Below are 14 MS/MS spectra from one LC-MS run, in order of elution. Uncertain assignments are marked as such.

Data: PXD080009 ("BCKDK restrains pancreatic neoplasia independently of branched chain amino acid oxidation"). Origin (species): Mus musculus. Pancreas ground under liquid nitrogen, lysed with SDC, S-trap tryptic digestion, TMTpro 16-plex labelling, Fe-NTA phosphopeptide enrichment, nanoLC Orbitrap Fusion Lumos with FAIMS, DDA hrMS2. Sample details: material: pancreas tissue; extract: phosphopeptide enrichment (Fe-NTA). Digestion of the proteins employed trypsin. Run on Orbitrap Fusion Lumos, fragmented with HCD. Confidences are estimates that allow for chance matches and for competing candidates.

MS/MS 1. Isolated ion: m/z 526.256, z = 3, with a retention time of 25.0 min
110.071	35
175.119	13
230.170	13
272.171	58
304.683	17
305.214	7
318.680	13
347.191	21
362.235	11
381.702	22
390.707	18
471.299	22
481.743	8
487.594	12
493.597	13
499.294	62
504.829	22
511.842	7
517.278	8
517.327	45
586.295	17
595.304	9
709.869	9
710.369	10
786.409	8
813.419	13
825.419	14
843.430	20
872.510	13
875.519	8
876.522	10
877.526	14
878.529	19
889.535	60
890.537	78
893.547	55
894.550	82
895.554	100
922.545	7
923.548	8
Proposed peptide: [TMTpro]-GHHGSLGTSS[Phospho]PR, moderate; [TMTpro]-GHHGSLGT[Phospho]SSPR, very low; [TMTpro]-GHHGSLGTS[Phospho]SPR, very low
Observed mass: 1575.746 Da
Identified fragments, assuming the first: 175.119 = y1, 272.171 = y2, 362.235 = b1, 499.294 = b2, 318.680 = b3^2+, 347.191 = b4^2+, 390.707 = b5^2+, 586.295 = y6-H3PO4, 786.409 = y8-H3PO4, 843.430 = y9-H3PO4, 381.702 = b5-H2O^2+, 517.278 = b8-H2O^2+, 471.299 = a2, 493.597 = precursor-H3PO4^3+, 110.071 = imm. H, 305.214 = tag ion

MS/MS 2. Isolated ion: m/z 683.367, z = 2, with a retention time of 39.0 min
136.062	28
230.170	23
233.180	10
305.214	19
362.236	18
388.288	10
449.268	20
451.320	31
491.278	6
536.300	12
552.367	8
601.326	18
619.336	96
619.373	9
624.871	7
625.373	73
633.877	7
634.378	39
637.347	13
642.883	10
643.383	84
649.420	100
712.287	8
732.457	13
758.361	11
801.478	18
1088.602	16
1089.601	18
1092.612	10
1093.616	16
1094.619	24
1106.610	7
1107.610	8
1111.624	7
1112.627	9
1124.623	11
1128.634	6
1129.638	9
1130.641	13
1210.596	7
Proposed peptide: [TMTpro]-GSST[Phospho]PTK[TMTpro], very high
Elemental formula: C43[13C]14H99N10[15N]4O21P | Observed mass: 1364.719 Da
Identified fragments: 451.320 = y1, 552.367 = y2, 649.420 = y3, 362.236 = b1, 449.268 = b2, 536.300 = b3, 732.457 = y4-H3PO4, 619.336 = b4-H3PO4, 634.378 = precursor-H3PO4^2+, 305.214 = tag ion

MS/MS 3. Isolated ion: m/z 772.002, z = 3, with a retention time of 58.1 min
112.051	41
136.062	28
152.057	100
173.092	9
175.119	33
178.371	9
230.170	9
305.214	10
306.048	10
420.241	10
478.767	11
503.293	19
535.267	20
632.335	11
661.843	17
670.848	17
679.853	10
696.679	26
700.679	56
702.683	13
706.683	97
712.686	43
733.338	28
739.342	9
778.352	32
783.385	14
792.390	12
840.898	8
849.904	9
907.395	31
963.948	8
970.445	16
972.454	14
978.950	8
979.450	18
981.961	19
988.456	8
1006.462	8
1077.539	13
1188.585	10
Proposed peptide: [TMTpro]-DDQDEVSS[Phospho]VRS[Phospho]EGGTIR, low; [TMTpro]-DDQDEVS[Phospho]SVRS[Phospho]EGGTIR, very low
Observed mass: 2312.984 Da
Identified fragments, assuming the first: 175.119 = y1, 503.293 = y5, 632.335 = y6, 420.241 = b1, 535.267 = b2, 778.352 = b4, 907.395 = b5, 1006.462 = b6, 478.767 = y9-H3PO4^2+, 988.456 = b6-H2O, 739.342 = precursor-H3PO4^3+, 305.214 = tag ion

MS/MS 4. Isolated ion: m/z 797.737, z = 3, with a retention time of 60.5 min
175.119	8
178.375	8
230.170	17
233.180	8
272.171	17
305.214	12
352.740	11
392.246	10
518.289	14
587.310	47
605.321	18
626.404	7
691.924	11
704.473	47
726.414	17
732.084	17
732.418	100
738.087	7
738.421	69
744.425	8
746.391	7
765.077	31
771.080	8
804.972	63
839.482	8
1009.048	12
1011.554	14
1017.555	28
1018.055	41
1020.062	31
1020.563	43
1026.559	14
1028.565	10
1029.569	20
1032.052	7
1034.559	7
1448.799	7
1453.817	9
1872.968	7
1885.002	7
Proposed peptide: [TMTpro]-SGS[Phospho]S[Phospho]PEMK[TMTpro]DK[TMTpro]PR, very high
Elemental formula: C77[13C]21H168N20[15N]6O35P2S | Observed mass: 2390.189 Da
Identified fragments: 175.119 = y1, 272.171 = y2, 704.473 = y3, 352.740 = y3^2+, 626.404 = y5^2+, 691.924 = y6^2+, 804.972 = y8^2+, 392.246 = b1, 839.482 = y9-H3PO4^2+, 518.289 = b3-H3PO4, 765.077 = precursor-H3PO4^3+, 305.214 = tag ion

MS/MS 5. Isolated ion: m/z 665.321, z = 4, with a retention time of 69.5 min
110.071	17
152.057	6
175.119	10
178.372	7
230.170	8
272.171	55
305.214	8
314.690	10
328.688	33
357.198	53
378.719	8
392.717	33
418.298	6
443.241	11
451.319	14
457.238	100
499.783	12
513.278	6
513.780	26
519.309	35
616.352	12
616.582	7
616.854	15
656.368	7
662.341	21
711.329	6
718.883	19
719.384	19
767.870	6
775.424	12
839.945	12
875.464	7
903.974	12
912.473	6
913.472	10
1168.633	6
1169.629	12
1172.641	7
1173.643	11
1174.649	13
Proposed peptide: [TMTpro]-VDHGAEIITQS[Phospho]PSRSSVAS[Phospho]PR, moderate; [TMTpro]-VDHGAEIITQS[Phospho]PSRS[Phospho]SVASPR, very low; [TMTpro]-VDHGAEIITQS[Phospho]PS[Phospho]RSSVASPR, very low; [TMTpro]-VDHGAEIIT[Phospho]QSPSRSSVAS[Phospho]PR, very low
Observed mass: 2657.255 Da
Identified fragments, assuming the first: 175.119 = y1, 272.171 = y2, 519.309 = b2, 656.368 = b3, 328.688 = b3^2+, 357.198 = b4^2+, 392.717 = b5^2+, 913.472 = b6, 457.238 = b6^2+, 513.780 = b7^2+, 513.278 = y10-H3PO4^2+, 711.329 = y13-H3PO4^2+, 767.870 = y14-H3PO4^2+, 719.384 = b11-H3PO4^2+, 110.071 = imm. H, 305.214 = tag ion

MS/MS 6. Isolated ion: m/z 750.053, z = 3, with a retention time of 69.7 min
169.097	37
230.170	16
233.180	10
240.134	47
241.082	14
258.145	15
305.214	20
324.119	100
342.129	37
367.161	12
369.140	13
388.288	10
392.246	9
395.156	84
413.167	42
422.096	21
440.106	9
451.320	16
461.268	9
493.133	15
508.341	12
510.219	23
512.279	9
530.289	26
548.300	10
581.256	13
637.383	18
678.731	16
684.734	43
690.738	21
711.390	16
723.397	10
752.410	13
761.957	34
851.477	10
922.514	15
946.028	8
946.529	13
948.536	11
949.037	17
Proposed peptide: [TMTpro]-SS[Phospho]S[Phospho]PAK[TMTpro]AVDEGK[TMTpro], high
Elemental formula: C72[13C]21H159N17[15N]6O35P2 | Observed mass: 2247.137 Da
Identified fragments: 451.320 = y1, 508.341 = y2, 637.383 = y3, 752.410 = y4, 851.477 = y5, 922.514 = y6, 761.957 = y9^2+, 392.246 = b1, 461.268 = b2-H3PO4, 305.214 = tag ion

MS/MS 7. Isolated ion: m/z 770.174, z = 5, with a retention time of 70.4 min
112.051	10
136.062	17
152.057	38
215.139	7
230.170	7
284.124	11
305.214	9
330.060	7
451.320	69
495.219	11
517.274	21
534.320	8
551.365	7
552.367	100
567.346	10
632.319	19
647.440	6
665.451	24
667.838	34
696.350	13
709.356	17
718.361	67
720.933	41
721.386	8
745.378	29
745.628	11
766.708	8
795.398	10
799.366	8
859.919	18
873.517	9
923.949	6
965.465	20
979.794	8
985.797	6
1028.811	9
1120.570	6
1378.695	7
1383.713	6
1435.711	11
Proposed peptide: [TMTpro]-RTPMQDTEATPGEQT[Phospho]PDRPQSGSGGSELTK[TMTpro], moderate; [TMTpro]-RTPMQDTEATPGEQTPDRPQSGSGGS[Phospho]ELTK[TMTpro], very low; [TMTpro]-RTPMQDTEATPGEQTPDRPQS[Phospho]GSGGSELTK[TMTpro], very low; [TMTpro]-RTPMQDTEATPGEQTPDRPQSGS[Phospho]GGSELTK[TMTpro], very low
Observed mass: 3845.834 Da
Identified fragments, assuming the first: 451.320 = y1, 552.367 = y2, 665.451 = y3, 517.274 = b6^2+, 632.319 = b8^2+, 667.838 = b9^2+, 1435.711 = b10, 718.361 = b10^2+, 795.398 = b12^2+, 859.919 = b13^2+, 923.949 = b14^2+, 799.366 = b18^3+, 647.440 = y3-H2O, 709.356 = b10-H2O^2+, 965.465 = b15-H3PO4^2+, 215.139 = internal-LT, 284.124 = internal-PGE, 305.214 = tag ion

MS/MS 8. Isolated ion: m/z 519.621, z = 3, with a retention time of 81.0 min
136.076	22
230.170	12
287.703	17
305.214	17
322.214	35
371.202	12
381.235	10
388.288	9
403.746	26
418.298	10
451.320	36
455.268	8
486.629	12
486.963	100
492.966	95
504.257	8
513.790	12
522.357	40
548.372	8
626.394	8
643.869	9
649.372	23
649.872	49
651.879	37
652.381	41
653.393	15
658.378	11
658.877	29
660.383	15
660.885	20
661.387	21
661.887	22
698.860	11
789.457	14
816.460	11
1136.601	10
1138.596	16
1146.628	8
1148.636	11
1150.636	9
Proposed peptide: [TMTpro]-IRS[Phospho]YMAK[TMTpro], very high
Elemental formula: C54[13C]14H116N13[15N]4O19PS | Observed mass: 1555.841 Da
Identified fragments: 451.320 = y1, 522.357 = y2, 653.393 = y3, 816.460 = y4, 418.298 = b1, 287.703 = b2^2+, 371.202 = b3^2+, 322.214 = b3-H3PO4^2+, 403.746 = b4-H3PO4^2+, 486.963 = precursor-H3PO4^3+, 136.076 = imm. Y, 305.214 = tag ion

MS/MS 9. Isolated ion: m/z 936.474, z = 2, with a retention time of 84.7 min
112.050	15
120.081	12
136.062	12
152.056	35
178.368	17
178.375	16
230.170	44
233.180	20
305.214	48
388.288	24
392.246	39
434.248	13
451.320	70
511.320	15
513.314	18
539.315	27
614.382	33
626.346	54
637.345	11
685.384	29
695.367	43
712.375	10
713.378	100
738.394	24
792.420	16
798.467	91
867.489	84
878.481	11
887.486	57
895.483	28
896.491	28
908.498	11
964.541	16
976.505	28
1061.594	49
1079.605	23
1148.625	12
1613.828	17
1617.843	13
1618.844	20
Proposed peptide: [TMTpro]-SFSSPPS[Phospho]PSYK[TMTpro], very high
Elemental formula: C70[13C]14H129N14[15N]4O27P | Observed mass: 1870.933 Da
Identified fragments: 451.320 = y1, 614.382 = y2, 798.467 = y4, 392.246 = b1, 539.315 = b2, 626.346 = b3, 713.378 = b4, 867.489 = y5-H3PO4, 434.248 = y5-H3PO4^2+, 964.541 = y6-H3PO4, 1061.594 = y7-H3PO4, 1148.625 = y8-H3PO4, 695.367 = b4-H2O, 792.420 = b5-H2O, 976.505 = b7-H3PO4, 511.320 = a2, 685.384 = a4, 887.486 = precursor-H3PO4^2+, 120.081 = imm. F, 305.214 = tag ion

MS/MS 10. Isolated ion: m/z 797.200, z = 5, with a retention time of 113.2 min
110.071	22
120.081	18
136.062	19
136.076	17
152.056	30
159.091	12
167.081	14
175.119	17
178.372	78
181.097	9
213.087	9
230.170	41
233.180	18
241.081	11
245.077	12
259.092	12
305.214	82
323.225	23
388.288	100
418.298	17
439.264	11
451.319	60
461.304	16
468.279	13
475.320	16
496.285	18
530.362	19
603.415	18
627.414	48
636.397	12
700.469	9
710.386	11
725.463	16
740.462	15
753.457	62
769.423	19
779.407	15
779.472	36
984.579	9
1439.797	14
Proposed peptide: [TMTpro]-GLPPAHNPWEPK[TMTpro]PDWAC[Carbamidomethyl]SGSLGS[Phospho]DTGQK[TMTpro], very low; [TMTpro]-GLPPAHNPWEPK[TMTpro]PDWAC[Carbamidomethyl]SGSLGSDT[Phospho]GQK[TMTpro], very low; [TMTpro]-GLPPAHNPWEPK[TMTpro]PDWAC[Carbamidomethyl]SGS[Phospho]LGSDTGQK[TMTpro], very low; [TMTpro]-GLPPAHNPWEPK[TMTpro]PDWAC[Carbamidomethyl]S[Phospho]GSLGSDTGQK[TMTpro], very low
Observed mass: 3980.964 Da
Identified fragments, assuming the first: 451.319 = y1, 636.397 = y3, 475.320 = b2, 740.462 = b5, 439.264 = b6^2+, 496.285 = b7^2+, 110.071 = imm. H, 159.091 = imm. W, 305.214 = tag ion

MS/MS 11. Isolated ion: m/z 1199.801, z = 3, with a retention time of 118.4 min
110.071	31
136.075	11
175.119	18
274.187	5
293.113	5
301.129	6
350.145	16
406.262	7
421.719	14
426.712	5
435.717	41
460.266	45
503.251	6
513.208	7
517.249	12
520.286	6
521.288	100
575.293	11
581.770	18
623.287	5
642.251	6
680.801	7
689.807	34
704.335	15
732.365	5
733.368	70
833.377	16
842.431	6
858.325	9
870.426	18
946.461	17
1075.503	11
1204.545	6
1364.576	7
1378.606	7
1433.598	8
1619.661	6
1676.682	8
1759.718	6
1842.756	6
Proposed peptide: [TMTpro]-TDPDHYETDY[Phospho]TTGGES[Phospho]C[Carbamidomethyl]EELEEDWVR, low; [TMTpro]-TDPDHYETDYTT[Phospho]GGES[Phospho]C[Carbamidomethyl]EELEEDWVR, very low; [TMTpro]-TDPDHYETDYT[Phospho]TGGES[Phospho]C[Carbamidomethyl]EELEEDWVR, very low; [TMTpro]-TDPDHYET[Phospho]DYTTGGES[Phospho]C[Carbamidomethyl]EELEEDWVR, very low
Observed mass: 3596.381 Da
Identified fragments, assuming the first: 175.119 = y1, 274.187 = y2, 460.266 = y3, 575.293 = y4, 704.335 = y5, 833.377 = y6, 946.461 = y7, 1075.503 = y8, 1204.545 = y9, 1364.576 = y10, 406.262 = b1, 521.288 = b2, 733.368 = b4, 870.426 = b5, 435.717 = b5^2+, 517.249 = b6^2+, 581.770 = b7^2+, 1378.606 = b9, 689.807 = b9^2+, 1433.598 = y11-H3PO4, 1619.661 = y13-H3PO4, 1676.682 = y14-H3PO4, 426.712 = b5-H2O^2+, 623.287 = b8-H2O^2+, 680.801 = b9-H2O^2+, 842.431 = a5, 293.113 = internal-YE, 301.129 = internal-HY, 350.145 = internal-PDH, 513.208 = internal-PDHY, 642.251 = internal-PDHYE, 110.071 = imm. H, 136.075 = imm. Y

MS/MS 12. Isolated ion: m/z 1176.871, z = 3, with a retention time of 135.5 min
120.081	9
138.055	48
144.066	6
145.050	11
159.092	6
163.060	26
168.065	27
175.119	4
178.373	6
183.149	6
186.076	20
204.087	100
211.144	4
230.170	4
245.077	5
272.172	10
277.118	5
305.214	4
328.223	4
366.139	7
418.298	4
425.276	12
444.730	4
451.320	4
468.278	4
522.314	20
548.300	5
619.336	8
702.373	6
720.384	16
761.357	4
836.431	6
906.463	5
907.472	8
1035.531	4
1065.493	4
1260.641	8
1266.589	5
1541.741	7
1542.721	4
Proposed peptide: [TMTpro]-GGEATWSGSEFEISFPDS[Phospho]PGAQAQADHLPR, high
Elemental formula: C145[13C]7H224N39[15N]2O54P | Observed mass: 3527.591 Da
Identified fragments: 175.119 = y1, 272.172 = y2, 522.314 = y4, 836.431 = y7, 907.472 = y8, 1035.531 = y9, 1260.641 = y12, 548.300 = b3, 619.336 = b4, 720.384 = b5, 906.463 = b6, 1266.589 = b10, 1541.741 = y15-H3PO4, 702.373 = b5-H2O, 120.081 = imm. F, 159.092 = imm. W, 305.214 = tag ion

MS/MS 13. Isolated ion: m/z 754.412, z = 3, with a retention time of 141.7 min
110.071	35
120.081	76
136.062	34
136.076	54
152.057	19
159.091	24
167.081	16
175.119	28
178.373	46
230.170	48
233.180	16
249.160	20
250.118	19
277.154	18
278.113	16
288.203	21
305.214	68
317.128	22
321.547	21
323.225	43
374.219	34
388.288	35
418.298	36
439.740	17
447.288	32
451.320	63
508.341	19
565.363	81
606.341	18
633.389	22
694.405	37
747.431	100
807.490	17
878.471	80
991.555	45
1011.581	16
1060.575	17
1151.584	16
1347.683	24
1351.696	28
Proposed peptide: [TMTpro]-ITNNMIC[Carbamidomethyl]VGFLEGGK[TMTpro], very high
Elemental formula: C87[13C]14H167N21[15N]4O28S2 | Observed mass: 2260.214 Da
Identified fragments: 451.320 = y1, 508.341 = y2, 565.363 = y3, 694.405 = y4, 807.490 = y5, 1011.581 = y7, 418.298 = b1, 633.389 = b3, 747.431 = b4, 878.471 = b5, 991.555 = b6, 1151.584 = b7, 317.128 = internal-C[Carbamidomethyl]VG, 120.081 = imm. F, 305.214 = tag ion

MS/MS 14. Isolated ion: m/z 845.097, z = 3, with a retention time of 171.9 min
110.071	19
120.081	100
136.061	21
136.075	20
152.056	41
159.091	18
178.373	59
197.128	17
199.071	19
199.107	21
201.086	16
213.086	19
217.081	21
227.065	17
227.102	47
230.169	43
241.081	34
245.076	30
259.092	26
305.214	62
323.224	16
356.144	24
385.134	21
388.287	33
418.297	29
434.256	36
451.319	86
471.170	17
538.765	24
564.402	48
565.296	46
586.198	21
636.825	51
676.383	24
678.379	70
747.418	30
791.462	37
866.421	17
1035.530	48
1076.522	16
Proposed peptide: [TMTpro]-LEEAMS[Phospho]ELTLTT[Phospho]SVLK[TMTpro], very low; [TMTpro]-LEEAMS[Phospho]ELTLT[Phospho]TSVLK[TMTpro], very low; [TMTpro]-LEEAMS[Phospho]ELTLTTS[Phospho]VLK[TMTpro], very low; [TMTpro]-LEEAMS[Phospho]ELT[Phospho]LTTSVLK[TMTpro], very low
Observed mass: 2532.269 Da
Identified fragments, assuming the first: 451.319 = y1, 564.402 = y2, 418.297 = b1, 676.383 = b3, 747.418 = b4, 1076.522 = b7-H3PO4, 305.214 = tag ion